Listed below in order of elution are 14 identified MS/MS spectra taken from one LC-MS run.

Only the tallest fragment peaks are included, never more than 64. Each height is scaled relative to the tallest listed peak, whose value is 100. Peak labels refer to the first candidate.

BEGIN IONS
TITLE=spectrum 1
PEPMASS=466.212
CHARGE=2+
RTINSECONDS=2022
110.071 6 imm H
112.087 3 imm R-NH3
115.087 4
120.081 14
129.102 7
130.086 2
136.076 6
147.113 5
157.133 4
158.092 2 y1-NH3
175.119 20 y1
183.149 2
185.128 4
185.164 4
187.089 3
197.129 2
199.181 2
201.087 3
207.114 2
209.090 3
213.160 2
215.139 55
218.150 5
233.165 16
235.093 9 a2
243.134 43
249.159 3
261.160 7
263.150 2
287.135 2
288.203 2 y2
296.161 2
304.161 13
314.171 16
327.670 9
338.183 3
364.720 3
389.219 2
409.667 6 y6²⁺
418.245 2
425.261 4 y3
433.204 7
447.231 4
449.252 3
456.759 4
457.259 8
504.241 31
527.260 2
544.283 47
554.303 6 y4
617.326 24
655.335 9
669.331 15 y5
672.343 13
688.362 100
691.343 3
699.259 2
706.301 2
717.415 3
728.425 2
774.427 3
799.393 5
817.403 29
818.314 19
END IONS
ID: LC(mmts)DEHLR - 0.90
Mods: methylthio (MMTS) blocking on C2
Monoisotopic mass: 930.4052 Da
Precursor neutral mass: 930.409 Da
Further peaks fit a co-eluting peptide: FLQPGSQR [z=2] - b2 261.16, b3 389.22, y4 447.23, y5 544.28, y6 672.34

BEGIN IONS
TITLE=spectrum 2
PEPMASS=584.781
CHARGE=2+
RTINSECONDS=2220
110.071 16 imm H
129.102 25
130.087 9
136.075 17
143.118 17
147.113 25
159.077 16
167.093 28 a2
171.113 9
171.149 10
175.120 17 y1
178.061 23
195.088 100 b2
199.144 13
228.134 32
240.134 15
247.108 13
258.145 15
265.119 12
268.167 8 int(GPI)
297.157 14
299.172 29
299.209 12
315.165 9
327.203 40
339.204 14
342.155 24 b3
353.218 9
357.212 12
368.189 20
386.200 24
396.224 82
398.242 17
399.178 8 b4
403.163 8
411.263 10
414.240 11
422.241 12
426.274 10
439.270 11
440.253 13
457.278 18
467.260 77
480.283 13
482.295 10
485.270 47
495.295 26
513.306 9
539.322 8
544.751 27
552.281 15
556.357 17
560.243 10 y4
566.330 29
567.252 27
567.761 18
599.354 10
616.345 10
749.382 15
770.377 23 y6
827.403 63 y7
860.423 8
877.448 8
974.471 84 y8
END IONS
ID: GHFGPIHC(mmts)VR - 0.99
Mods: methylthio (MMTS) blocking on C8
Monoisotopic mass: 1167.5430 Da
Precursor neutral mass: 1167.547 Da

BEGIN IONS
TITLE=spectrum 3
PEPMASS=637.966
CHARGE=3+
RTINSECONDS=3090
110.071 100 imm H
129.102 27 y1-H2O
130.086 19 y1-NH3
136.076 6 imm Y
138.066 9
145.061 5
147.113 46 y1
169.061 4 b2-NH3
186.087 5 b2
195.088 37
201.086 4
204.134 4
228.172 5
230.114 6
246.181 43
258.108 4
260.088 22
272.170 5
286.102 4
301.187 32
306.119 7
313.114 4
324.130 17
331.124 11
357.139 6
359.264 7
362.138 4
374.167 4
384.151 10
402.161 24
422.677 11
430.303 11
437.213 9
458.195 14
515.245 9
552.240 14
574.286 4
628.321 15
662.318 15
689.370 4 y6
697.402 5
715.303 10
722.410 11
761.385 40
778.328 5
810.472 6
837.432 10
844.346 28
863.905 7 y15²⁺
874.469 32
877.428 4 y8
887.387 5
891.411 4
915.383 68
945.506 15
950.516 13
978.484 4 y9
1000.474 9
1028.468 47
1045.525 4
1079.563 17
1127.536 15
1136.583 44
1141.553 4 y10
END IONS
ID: GQTC(mmts)VVHYTGMLEDGKK - 0.90
Mods: methylthio (MMTS) blocking on C4
Monoisotopic mass: 1910.8689 Da
Precursor neutral mass: 1910.876 Da
Further peaks fit a co-eluting peptide: HGEIDYEAIVK [z=2] - b2 195.09, y2 246.18, b3 324.13, y3 359.26, y4 430.30, b4 437.21, b5 552.24, b6 715.30, y6 722.41, y7 837.43, b7 844.35, b8 915.38, y8 950.52, b9 1028.47, y9 1079.56, b10 1127.54, y10 1136.58

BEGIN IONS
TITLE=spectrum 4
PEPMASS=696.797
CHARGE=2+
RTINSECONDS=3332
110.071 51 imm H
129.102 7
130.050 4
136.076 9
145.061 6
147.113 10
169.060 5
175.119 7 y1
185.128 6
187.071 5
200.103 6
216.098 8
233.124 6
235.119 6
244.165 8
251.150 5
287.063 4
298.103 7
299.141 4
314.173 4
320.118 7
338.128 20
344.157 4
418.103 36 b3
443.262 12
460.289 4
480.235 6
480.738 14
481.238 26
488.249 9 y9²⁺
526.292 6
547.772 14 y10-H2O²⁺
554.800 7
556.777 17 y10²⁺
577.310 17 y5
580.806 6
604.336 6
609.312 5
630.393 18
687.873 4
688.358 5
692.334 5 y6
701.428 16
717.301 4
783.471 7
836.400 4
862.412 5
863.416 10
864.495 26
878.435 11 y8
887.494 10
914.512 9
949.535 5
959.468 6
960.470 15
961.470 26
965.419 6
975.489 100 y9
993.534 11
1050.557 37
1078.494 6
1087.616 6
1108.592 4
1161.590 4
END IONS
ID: MC(mmts)HPSVDGFTPR - 0.99
Mods: methylthio (MMTS) blocking on C2
Monoisotopic mass: 1391.5784 Da
Precursor neutral mass: 1391.579 Da

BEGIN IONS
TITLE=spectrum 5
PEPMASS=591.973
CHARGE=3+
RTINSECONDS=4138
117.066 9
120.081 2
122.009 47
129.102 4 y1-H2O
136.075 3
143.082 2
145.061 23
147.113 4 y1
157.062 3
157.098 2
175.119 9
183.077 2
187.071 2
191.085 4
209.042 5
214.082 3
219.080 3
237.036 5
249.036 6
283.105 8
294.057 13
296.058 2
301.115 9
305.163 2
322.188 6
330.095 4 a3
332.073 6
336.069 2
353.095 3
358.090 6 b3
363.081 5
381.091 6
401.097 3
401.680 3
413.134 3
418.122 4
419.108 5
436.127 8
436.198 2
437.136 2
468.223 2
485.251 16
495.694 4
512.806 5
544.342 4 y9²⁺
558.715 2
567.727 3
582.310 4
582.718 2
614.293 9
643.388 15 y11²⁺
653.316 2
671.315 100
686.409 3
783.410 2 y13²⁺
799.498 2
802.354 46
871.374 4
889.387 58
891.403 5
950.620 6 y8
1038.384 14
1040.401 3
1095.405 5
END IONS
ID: (pyro)-QPC(mmts)MPTHPQRPLVLK - 0.90
Mods: cyclisation to pyroglutamate on the N-terminus and methylthio (MMTS) blocking on C3
Monoisotopic mass: 1772.8888 Da
Precursor neutral mass: 1772.897 Da

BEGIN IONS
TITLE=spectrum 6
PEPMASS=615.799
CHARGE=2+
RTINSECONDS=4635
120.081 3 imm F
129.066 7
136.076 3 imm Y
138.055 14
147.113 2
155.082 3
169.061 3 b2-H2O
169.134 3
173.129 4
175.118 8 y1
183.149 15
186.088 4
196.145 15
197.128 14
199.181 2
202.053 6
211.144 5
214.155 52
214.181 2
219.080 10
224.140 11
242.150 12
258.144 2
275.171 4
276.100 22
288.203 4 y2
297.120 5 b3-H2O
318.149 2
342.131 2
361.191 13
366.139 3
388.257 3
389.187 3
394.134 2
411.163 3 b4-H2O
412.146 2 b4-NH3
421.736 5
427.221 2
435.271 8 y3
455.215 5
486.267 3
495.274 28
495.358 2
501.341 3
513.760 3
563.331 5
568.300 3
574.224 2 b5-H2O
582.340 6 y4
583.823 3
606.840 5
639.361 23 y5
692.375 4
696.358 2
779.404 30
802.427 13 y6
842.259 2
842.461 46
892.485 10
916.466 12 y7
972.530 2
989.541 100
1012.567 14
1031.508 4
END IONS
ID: EGQNYGFFLR - 0.99
Mods: none
Monoisotopic mass: 1229.5829 Da
Precursor neutral mass: 1229.583 Da
Further peaks fit a co-eluting peptide: AM(ox)GLPEDLIQK [z=2] - y1 147.11, b2 219.08, y2 275.17, b3 276.10, y3 388.26, b4 389.19, y4 501.34, y7 842.46, y9 1012.57

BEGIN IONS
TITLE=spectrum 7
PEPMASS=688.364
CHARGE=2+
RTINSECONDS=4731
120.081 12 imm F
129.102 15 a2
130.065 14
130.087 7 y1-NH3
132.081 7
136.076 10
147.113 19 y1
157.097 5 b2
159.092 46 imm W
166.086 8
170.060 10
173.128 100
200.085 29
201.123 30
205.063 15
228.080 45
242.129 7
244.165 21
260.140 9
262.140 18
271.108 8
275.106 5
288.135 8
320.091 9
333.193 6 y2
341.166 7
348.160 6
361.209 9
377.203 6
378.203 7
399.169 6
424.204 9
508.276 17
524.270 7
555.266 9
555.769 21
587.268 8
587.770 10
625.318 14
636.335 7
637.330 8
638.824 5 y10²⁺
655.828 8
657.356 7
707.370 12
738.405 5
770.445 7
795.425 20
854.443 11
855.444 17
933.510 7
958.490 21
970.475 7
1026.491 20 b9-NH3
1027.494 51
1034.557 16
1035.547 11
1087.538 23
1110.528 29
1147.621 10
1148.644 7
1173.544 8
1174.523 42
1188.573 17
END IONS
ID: VGEFFNHVIWK - 0.90
Mods: none
Monoisotopic mass: 1374.7085 Da
Precursor neutral mass: 1374.713 Da
Further peaks fit a co-eluting peptide: WTEYGLTFTEK [z=2] - b2 288.14, y3 377.20, y4 524.27, y5 625.32, y6 738.41, y7 795.43, y8 958.49, y9 1087.54, y10 1188.57

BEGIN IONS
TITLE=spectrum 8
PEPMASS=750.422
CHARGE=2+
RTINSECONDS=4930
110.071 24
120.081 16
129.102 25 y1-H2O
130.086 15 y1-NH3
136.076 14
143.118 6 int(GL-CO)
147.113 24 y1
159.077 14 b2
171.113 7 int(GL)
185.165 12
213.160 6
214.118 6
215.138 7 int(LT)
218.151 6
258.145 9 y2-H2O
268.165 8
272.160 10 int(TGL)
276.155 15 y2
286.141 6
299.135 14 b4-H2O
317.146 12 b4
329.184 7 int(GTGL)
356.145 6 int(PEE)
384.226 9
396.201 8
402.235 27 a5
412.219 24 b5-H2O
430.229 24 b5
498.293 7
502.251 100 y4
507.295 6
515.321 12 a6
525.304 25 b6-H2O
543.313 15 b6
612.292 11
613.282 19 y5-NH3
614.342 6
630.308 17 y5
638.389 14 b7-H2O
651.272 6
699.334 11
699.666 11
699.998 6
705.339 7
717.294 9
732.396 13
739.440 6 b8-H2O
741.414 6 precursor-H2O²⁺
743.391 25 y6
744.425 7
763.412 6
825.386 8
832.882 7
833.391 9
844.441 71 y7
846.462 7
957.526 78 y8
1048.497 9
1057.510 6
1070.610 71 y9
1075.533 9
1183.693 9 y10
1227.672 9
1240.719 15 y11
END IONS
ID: TGTGLLLTLQPEEK - 0.99
Mods: none
Monoisotopic mass: 1498.8243 Da
Precursor neutral mass: 1498.829 Da

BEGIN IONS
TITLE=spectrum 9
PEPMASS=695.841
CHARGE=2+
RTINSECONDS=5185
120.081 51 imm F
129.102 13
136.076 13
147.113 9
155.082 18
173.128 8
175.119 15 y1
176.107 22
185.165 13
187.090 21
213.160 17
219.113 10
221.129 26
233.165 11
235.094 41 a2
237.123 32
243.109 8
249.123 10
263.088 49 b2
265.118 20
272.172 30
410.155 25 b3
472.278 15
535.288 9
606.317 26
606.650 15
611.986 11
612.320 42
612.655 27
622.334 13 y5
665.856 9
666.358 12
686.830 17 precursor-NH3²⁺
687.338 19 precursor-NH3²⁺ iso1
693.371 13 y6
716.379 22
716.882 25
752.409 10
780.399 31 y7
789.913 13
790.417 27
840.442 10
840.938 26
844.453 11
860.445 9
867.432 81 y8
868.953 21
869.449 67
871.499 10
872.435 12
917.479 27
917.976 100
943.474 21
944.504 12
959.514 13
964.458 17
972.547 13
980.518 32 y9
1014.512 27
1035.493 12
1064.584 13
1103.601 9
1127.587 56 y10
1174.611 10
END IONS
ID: MMFLSSATAFQR at M+1 - 0.90
Mods: none
Monoisotopic mass: 1388.6581 Da
Precursor neutral mass: 1389.667 Da (M+1 peak)

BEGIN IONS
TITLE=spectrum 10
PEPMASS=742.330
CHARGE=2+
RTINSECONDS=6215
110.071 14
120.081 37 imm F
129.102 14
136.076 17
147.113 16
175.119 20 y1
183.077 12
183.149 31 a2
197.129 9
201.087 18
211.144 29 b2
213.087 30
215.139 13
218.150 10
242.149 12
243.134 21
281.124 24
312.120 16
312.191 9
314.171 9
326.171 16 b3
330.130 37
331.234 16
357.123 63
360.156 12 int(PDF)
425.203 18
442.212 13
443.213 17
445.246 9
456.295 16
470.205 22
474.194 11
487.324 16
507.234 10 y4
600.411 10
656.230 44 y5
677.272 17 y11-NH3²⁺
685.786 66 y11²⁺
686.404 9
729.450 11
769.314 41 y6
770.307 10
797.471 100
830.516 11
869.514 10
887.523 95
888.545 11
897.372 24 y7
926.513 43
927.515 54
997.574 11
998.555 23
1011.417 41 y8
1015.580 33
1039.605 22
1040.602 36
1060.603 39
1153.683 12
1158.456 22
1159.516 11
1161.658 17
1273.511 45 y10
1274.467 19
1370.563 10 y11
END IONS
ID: LPDFNQIC(mmts)SNMR - 0.99
Mods: methylthio (MMTS) blocking on C8
Monoisotopic mass: 1482.6418 Da
Precursor neutral mass: 1482.645 Da
Further peaks fit a co-eluting peptide: EAELLEPLMPAIR [z=2] - b2 201.09, b3 330.13, b4 443.21, y4 456.30, y7 797.47, y8 926.51

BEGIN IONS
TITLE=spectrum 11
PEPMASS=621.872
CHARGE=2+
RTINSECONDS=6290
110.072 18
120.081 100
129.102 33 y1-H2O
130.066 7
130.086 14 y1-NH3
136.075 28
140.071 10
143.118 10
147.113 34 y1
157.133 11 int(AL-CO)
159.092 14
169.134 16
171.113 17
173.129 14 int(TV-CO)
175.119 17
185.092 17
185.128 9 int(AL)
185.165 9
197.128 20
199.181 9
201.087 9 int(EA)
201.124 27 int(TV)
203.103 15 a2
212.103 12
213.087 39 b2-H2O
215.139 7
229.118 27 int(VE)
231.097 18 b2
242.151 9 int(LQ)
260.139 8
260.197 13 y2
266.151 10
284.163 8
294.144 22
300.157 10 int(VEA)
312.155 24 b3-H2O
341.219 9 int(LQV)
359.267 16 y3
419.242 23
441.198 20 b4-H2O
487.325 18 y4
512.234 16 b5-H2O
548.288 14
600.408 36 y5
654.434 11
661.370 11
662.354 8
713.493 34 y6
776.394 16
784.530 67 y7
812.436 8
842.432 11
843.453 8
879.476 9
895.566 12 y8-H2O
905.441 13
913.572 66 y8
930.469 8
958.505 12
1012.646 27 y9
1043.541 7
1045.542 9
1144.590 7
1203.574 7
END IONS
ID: ETVEALLQVLK - 0.99
Mods: none
Monoisotopic mass: 1241.7231 Da
Precursor neutral mass: 1241.729 Da

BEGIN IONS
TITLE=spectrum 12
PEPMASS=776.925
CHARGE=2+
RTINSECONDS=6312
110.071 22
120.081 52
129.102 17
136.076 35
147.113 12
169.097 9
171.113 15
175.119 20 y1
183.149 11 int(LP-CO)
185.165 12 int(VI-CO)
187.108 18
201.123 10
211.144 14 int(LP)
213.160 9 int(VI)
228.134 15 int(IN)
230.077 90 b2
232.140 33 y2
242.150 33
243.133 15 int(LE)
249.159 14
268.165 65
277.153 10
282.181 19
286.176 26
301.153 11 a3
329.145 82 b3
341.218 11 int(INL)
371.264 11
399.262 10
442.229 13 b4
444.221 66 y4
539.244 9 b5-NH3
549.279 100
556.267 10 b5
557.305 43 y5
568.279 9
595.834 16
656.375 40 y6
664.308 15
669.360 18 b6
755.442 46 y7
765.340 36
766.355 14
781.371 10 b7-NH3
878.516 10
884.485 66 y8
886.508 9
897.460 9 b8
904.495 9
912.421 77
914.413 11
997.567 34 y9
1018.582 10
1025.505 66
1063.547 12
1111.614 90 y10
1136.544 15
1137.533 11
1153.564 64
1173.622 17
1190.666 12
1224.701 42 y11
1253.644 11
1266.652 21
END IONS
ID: DNVINLEVVLPDGR - 0.99
Mods: none
Monoisotopic mass: 1551.8257 Da
Precursor neutral mass: 1551.835 Da
Further peaks fit a co-eluting peptide: VSVIQLFTDPNYR [z=2] - b2 187.11, b3 286.18, b4 399.26, y4 549.28, y5 664.31, y7 912.42, y8 1025.51, y9 1153.56, y10 1266.65

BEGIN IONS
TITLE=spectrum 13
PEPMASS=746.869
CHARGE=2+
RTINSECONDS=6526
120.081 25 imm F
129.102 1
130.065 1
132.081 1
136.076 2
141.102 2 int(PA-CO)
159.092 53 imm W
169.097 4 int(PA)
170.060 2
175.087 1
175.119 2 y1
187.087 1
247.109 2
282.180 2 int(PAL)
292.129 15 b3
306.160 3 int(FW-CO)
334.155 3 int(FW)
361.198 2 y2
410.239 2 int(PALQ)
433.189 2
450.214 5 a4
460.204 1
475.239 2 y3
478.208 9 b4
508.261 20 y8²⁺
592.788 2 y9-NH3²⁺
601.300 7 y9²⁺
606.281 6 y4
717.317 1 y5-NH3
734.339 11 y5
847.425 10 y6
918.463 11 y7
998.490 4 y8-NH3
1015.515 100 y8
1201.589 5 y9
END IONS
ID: SGFWPALQMNWR - 0.90
Mods: none
Monoisotopic mass: 1491.7081 Da
Precursor neutral mass: 1491.723 Da

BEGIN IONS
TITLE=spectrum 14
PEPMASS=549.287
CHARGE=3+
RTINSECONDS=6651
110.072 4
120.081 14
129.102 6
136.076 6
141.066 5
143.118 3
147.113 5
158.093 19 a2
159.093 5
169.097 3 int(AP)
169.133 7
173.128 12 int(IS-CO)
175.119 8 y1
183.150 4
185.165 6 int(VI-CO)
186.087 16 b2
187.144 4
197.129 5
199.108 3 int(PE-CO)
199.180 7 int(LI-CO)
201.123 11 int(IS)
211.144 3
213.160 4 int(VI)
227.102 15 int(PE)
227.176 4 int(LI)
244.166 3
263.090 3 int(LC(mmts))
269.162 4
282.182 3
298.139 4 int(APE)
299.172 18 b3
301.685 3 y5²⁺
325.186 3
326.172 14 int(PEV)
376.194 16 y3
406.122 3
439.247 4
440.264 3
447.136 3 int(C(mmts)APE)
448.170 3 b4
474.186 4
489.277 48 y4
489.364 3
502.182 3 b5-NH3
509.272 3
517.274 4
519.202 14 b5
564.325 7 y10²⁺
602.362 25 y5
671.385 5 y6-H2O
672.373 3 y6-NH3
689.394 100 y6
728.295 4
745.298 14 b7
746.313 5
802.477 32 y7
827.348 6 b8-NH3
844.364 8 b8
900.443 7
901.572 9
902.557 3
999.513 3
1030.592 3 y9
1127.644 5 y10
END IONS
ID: NALC(mmts)APEVISLINSR - 0.99
Mods: methylthio (MMTS) blocking on C4
Monoisotopic mass: 1644.8327 Da
Precursor neutral mass: 1644.839 Da

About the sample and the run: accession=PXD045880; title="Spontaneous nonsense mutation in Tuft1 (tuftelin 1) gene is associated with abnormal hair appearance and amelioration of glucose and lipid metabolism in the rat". Sample origin: Rattus norvegicus. Recorded for this sample: strain: BXH6 recombinant inbred; material: liver; genotype: wild type. Protease for the digest: trypsin. Instrument used: Orbitrap Exploris 480. Fragmentation used: HCD.